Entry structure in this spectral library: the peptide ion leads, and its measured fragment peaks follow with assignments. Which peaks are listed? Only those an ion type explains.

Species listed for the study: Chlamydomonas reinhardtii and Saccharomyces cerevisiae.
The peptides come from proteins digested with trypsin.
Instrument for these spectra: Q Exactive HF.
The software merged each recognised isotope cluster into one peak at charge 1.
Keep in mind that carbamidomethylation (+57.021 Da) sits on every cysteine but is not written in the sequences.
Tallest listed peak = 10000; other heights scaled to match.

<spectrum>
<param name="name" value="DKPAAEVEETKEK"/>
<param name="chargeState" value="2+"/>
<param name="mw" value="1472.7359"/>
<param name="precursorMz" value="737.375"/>
<productMz>129.103 141.103 147.113 169.097 226.119 240.135 244.130 258.145 276.155 341.182 369.178 404.252 505.298 634.346 763.384 862.444 991.487 1062.531 1133.572 1230.621 1358.714 1473.748</productMz>
<y>4172 546 529 1064 2396 651 985 441 292 317 826 313 591 331 675 1100 970 1660 974 10000 713 2378</y>
<assignment>"y1-H2O" "internal PA-CO" "y1" "internal PA" "b2-H2O" "internal PAA" "b2" "y2-H2O" "y2" "b3" "internal PAAE" "y3" "y4" "y5" "y6" "y7" "y8" "y9" "y10" "y11" "y12" "p"</assignment>
</spectrum>
P(correct): 99%

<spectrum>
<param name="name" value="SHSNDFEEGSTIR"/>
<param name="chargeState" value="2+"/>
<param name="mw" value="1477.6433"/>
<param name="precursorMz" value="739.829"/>
<productMz>110.071 175.119 197.104 225.098 294.118 312.129 533.302 696.309 791.379 938.459 1053.481 1167.522 1236.553 1254.560</productMz>
<y>1415 6292 1342 10000 1269 1382 798 749 795 1348 807 2123 914 5726</y>
<assignment>"imm. H" "y1" "a2" "b2" "b3-H2O" "b3" "y5" "y12++" "y7" "y8" "y9" "y10" "y11-H2O" "y11"</assignment>
</spectrum>
P(correct): 99%